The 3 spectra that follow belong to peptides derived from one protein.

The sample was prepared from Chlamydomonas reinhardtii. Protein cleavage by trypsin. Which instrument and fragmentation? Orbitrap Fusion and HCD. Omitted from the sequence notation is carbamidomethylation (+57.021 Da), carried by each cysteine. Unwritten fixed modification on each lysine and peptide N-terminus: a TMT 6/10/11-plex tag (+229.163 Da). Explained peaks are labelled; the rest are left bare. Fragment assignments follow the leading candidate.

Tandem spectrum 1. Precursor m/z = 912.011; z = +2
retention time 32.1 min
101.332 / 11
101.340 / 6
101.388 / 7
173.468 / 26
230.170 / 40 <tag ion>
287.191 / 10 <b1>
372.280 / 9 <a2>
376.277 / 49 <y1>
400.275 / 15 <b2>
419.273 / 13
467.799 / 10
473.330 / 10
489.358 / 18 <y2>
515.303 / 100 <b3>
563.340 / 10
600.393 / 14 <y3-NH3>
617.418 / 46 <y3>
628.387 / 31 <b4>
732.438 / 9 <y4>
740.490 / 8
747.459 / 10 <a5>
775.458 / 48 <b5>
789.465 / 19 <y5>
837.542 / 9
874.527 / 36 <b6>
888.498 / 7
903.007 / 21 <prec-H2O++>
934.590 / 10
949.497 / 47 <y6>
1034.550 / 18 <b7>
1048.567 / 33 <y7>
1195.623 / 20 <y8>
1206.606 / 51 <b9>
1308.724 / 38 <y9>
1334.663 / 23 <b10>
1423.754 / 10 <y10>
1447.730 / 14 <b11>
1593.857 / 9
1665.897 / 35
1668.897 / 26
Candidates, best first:
#1 GLDLFVCGDQIK (prob. 0.99)

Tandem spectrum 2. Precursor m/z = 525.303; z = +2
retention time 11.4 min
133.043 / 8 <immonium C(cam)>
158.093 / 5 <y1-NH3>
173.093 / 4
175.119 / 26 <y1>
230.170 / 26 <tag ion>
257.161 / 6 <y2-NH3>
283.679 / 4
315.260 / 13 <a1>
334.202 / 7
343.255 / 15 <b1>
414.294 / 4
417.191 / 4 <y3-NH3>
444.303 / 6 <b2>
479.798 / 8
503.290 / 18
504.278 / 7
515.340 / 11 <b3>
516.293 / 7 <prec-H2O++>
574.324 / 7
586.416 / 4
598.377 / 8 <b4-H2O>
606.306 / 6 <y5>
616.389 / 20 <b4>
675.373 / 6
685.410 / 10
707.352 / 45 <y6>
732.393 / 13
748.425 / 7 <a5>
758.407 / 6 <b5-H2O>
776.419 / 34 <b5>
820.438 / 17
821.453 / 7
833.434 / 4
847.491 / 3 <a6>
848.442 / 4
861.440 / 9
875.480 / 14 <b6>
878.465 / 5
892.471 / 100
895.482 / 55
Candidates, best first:
#1 ITATCVR (prob. 0.99)

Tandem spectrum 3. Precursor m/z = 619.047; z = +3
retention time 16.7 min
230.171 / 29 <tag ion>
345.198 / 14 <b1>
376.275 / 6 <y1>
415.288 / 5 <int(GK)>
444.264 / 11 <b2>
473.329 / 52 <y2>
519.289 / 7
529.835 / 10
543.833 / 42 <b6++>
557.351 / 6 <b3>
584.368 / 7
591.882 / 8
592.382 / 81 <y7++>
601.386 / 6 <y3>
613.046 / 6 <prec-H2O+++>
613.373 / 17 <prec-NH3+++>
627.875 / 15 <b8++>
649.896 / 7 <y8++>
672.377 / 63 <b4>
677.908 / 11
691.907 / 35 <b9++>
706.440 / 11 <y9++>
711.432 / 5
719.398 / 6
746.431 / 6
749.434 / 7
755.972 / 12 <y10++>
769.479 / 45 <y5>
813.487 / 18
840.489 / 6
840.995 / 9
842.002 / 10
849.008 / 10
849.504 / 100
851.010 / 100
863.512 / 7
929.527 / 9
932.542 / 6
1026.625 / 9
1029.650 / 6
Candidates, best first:
#1 DVLDGKPAQPK (prob. 0.99)

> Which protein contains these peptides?
aspartate-semialdehyde dehydrogenase (CHLRE_09g389689v5, A8J173).

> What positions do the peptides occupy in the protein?
DVLDGKPAQPK (210-220), ITATCVR (265-271), GLDLFVCGDQIK (344-355).

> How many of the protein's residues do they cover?
8%, that is 30 of 370 residues.